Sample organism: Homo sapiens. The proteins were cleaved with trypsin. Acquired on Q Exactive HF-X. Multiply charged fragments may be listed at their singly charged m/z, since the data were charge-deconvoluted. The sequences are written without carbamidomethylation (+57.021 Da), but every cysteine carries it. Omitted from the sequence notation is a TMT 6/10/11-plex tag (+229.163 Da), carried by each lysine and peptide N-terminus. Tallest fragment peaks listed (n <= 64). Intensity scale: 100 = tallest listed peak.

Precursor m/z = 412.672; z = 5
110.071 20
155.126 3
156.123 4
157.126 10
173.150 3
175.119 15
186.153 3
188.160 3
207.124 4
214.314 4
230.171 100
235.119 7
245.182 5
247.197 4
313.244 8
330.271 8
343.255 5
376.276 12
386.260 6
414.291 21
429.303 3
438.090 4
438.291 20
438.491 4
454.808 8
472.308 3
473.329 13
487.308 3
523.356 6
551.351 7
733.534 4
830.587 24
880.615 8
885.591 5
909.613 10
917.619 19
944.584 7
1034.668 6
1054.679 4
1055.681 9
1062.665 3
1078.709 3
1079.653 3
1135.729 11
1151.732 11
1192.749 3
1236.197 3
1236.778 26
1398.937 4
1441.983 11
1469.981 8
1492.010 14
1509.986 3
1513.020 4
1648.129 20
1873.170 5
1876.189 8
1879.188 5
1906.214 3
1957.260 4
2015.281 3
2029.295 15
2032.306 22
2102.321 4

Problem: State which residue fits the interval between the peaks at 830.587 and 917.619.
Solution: The match is serine (S): gap 87.032, residue mass 87.032.

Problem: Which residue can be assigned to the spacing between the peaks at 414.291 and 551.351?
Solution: The gap comes to 137.060. The residue that fits is histidine (H), residue mass 137.059.

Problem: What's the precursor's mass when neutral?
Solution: Multiplying (m/z − 1.00728) by 5 gives a neutral mass of 2058.324 Da.

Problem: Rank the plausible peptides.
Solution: {"IAHKPHSKPK": 0.99}

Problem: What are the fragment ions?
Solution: 110.07 is imm(H) | 230.17 is cleaved tag | 343.26 is b1 | 376.28 is y1 | 414.29 is b2 | 454.81 is b4^2 | 473.33 is y2 | 523.36 is a3 | 551.35 is b3 | 830.59 is y3 | 917.62 is y4 | 1054.68 is y5 | 1151.73 is y6

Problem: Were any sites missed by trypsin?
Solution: Count: 0.

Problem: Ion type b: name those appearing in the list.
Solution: b1, b2, b3 and b4.

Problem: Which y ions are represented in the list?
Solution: y1, y2, y3, y4, y5 and y6.

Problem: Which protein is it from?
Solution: Unconventional prefoldin RPB5 interactor 1 (URI1, O94763), residues 177 to 186.